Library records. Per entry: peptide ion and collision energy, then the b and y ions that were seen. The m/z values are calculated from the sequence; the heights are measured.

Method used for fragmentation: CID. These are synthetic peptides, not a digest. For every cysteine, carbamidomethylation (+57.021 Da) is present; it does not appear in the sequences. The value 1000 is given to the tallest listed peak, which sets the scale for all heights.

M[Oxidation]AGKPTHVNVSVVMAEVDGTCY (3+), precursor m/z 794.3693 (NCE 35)
- 251.128	6 b5^2
- 342.112	238 y2
- 370.181	3 b7^2
- 404.196	8 b4
- 443.159	48 y3
- 476.737	32 b9^2
- 500.181	86 y4
- 526.271	108 b10^2
- 569.787	64 b11^2
- 602.297	71 b6
- 615.208	263 y5
- 619.322	297 b12^2
- 668.856	748 b13^2
- 714.276	365 y6
- 734.376	680 b14^2
- 739.356	54 b7
- 769.895	877 b15^2
- 834.416	883 b16^2
- 843.319	320 y7
- 883.950	1000 b17^2
- 890.406	33 y16^2
- 914.356	207 y8
- 952.467	31 b9
- 969.974	118 b19^2
- 989.456	37 y18^2
- 1045.396	299 y9
- 1051.535	78 b10
- 1053.503	34 y19^2
- 1082.014	17 y20^2
- 1100.513	359 b21^2
- 1117.533	33 y21^2
- 1138.567	21 b11
- 1144.465	113 y10
- 1237.636	11 b12
- 1243.533	20 y11
- 1330.565	20 y12
- 1538.782	6 b15
- 1667.824	5 b16

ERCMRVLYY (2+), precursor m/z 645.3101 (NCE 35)
- 182.081	6 y1
- 286.151	30 b2
- 289.115	1 b4^2
- 345.145	102 y2
- 357.203	8 y5^2
- 367.165	121 b5^2
- 416.699	44 b6^2
- 422.723	1 y6^2
- 458.229	10 y3
- 473.241	107 b7^2
- 502.738	3 y7^2
- 554.773	476 b8^2
- 557.297	5 y4
- 577.222	114 b4
- 580.789	1000 y8^2
- 713.398	27 y5
- 733.323	11 b5
- 832.392	3 b6
- 844.439	54 y6
- 945.476	6 b7
- 1004.469	137 y7
- 1108.539	17 b8
- 1160.570	1 y8

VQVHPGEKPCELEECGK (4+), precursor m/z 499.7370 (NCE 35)
- 147.113	3 y1
- 204.134	6 y2
- 228.134	98 b2
- 232.634	9 b4^2
- 247.107	3 y4^2
- 281.161	1 b5^2
- 292.496	3 b8^3
- 327.203	18 b3
- 364.165	39 y3
- 368.171	13 y6^2
- 374.193	3 b7^2
- 378.190	6 b10^3
- 417.190	3 y10^3
- 421.205	13 b11^3
- 432.692	9 y7^2
- 438.240	7 b8^2
- 458.899	33 b12^3
- 460.204	8 y11^3
- 464.262	205 b4
- 479.211	26 y12^3
- 493.208	46 y4
- 501.914	1 b13^3
- 511.562	832 y13^3
- 544.928	24 b14^3
- 557.248	124 y14^3
- 561.234	25 y9^2
- 561.314	25 b5
- 566.782	8 b10^2
- 590.271	427 y15^3
- 598.271	48 b15^3
- 617.278	14 b16^3
- 618.336	10 b6
- 622.250	77 y5
- 625.281	11 y10^2
- 631.303	20 b11^2
- 687.845	11 b12^2
- 689.802	18 y11^2
- 718.313	89 y12^2
- 735.334	23 y6
- 747.378	3 b7
- 766.840	1000 y13^2
- 816.888	13 b14^2
- 835.369	35 y14^2
- 864.377	6 y7
- 884.903	2 y15^2
- 925.414	1 b16^2
- 1024.407	1 y8
- 1121.460	12 y9
- 1435.619	1 y12

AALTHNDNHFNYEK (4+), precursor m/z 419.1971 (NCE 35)
- 143.081	120 b2
- 147.113	5 y1
- 247.640	4 b5^2
- 256.166	14 b3
- 276.155	2 y2
- 277.134	1 y4^2
- 304.661	2 b6^2
- 317.815	1 y7^3
- 325.486	11 b9^3
- 350.669	21 y5^2
- 356.158	1 y8^3
- 357.213	1 b4
- 362.175	11 b7^2
- 374.509	12 b10^3
- 394.172	4 y9^3
- 412.523	5 b11^3
- 439.219	4 y3
- 439.858	105 y10^3
- 473.541	354 y11^3
- 476.220	141 y7^2
- 487.726	19 b9^2
- 494.272	6 b5
- 533.733	9 y8^2
- 534.915	1000 y13^3
- 553.262	16 y4
- 561.260	3 b10^2
- 590.755	59 y9^2
- 608.315	1 b6
- 618.281	4 b11^2
- 659.284	78 y10^2
- 700.330	35 y5
- 709.808	32 y11^2
- 766.350	2 y12^2
- 837.385	2 b8
- 837.389	2 y6
- 951.432	1 y7
- 1066.459	1 y8

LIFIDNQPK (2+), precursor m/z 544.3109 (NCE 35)
- 227.175	205 b2
- 244.166	53 y2
- 301.151	2 y5^2
- 372.224	16 y3
- 374.244	104 b3
- 431.227	347 y7^2
- 486.267	52 y4
- 487.328	103 b4
- 487.769	103 y8^2
- 601.294	200 y5
- 602.355	77 b5
- 714.378	192 y6
- 716.398	13 b6
- 844.456	56 b7
- 861.446	1000 y7
- 941.509	4 b8
- 974.531	7 y8

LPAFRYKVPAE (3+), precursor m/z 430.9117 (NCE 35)
- 148.060	7 y1
- 211.144	15 b2
- 219.098	1 y2
- 272.160	1 y5^2
- 282.181	1 b3
- 293.179	1 b5^2
- 316.150	14 y3
- 374.711	1 b6^2
- 415.219	4 y4
- 431.743	1 y7^2
- 438.758	1 b7^2
- 488.292	5 b8^2
- 505.277	7 y8^2
- 536.819	1 b9^2
- 540.795	150 y9^2
- 543.314	2 y5
- 572.337	33 b10^2
- 585.351	1 b5
- 589.322	1000 y10^2
- 706.377	1 y6
- 748.414	1 b6
- 862.478	12 y7
- 876.509	1 b7
- 975.577	1 b8
- 1009.547	1 y8

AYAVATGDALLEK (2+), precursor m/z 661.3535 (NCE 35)
- 235.108	151 b2
- 276.155	54 y2
- 306.145	322 b3
- 373.208	1 y7^2
- 389.239	141 y3
- 405.213	242 b4
- 423.732	2 y8^2
- 459.251	6 y9^2
- 476.250	206 b5
- 502.324	90 y4
- 508.785	12 y10^2
- 544.303	104 y11^2
- 573.361	56 y5
- 577.298	245 b6
- 625.835	16 y12^2
- 634.320	48 b7
- 688.388	110 y6
- 745.409	739 y7
- 749.346	37 b8
- 820.384	57 b9
- 846.457	715 y8
- 917.494	1000 y9
- 933.468	138 b10
- 1016.562	252 y10
- 1046.552	105 b11
- 1087.599	217 y11
- 1175.594	79 b12

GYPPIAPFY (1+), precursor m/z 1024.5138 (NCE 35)
- 318.145	1 b3
- 329.150	4 y2
- 415.198	1 b4
- 426.202	38 y3
- 497.239	46 y4
- 528.282	6 b5
- 599.319	273 b6
- 610.324	1 y5
- 696.372	8 b7
- 707.376	13 y6
- 804.429	1000 y7
- 843.440	64 b8
- 967.492	1 y8